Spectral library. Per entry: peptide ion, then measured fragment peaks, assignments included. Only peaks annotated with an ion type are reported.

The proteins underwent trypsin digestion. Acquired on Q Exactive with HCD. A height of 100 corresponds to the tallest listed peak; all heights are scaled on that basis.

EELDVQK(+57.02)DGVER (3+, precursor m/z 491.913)
101.071 39 immonium Q
102.055 32 a1
158.092 15 y1-NH3
175.118 100 y1
231.096 33 a2
241.081 36 b2-H2O
259.091 17 b2
304.161 29 y2
380.701 42 y6++
435.724 41 y7-H2O++
436.218 79 y7-NH3++
460.248 85 y4
469.192 22 b4-H2O
494.261 33 y8++
543.264 15 y9-NH3++
551.776 60 y9++
575.275 83 y5
608.319 16 y10++
760.390 46 y6
888.438 27 y7
Conf.: fairly confident

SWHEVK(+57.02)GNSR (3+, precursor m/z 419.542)
110.071 100 immonium H
112.086 11 immonium R-NH3
158.092 9 y1-NH3
159.091 21 immonium W
175.118 28 y1
246.122 48 a2
274.116 9 b2
309.668 12 y5++
328.505 10 y8+++
359.205 7 y6++
376.193 11 y3
414.718 10 y7-H2O++
433.213 59 y4
492.253 28 y8++
618.330 16 y5
717.398 25 y6
846.432 21 y7
Conf.: fairly confident

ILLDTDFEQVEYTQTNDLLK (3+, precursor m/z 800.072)
101.071 28 immonium Q
102.055 22 immonium E
120.081 100 immonium F
129.102 38 y1-H2O
130.086 24 y1-NH3
136.075 91 immonium Y
147.112 32 y1
189.086 6 DT-CO internal
199.180 53 a2
200.139 12 QV-CO internal
201.123 21 LD-CO internal
212.103 9 TQ-H2O internal
217.081 8 DT internal
227.175 35 b2
228.134 14 QV internal
229.118 15 LD internal
230.112 7 TQ internal
247.107 7 YT-H2O internal
260.196 11 y2
263.103 8 DF internal
265.118 9 YT internal
331.124 10 TND internal
373.280 7 y3
445.194 7 LDTD internal
488.302 6 y4
602.348 8 y5
671.352 13 b6
703.400 17 y6
814.426 6 y7-NH3
831.441 10 y7
932.514 15 y8
1095.552 14 y9
Conf.: confident

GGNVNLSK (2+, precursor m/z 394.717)
101.107 6 immonium K
115.050 66 b2
129.102 70 y1-H2O
130.086 54 y1-NH3
147.112 90 y1
172.071 20 GN internal
186.122 25 NV-CO internal
200.138 12 NL-CO internal
214.117 28 NV internal
216.133 28 y2-H2O
228.133 17 NL internal
229.093 41 b3
234.144 100 y2
311.133 8 b4-NH3
315.164 7 NLS internal
328.161 10 b4
329.216 7 y3-H2O
347.226 37 y3
444.246 19 y4-NH3
461.271 58 y4
560.335 24 y5
657.349 15 y6-NH3
674.377 17 y6
Conf.: confident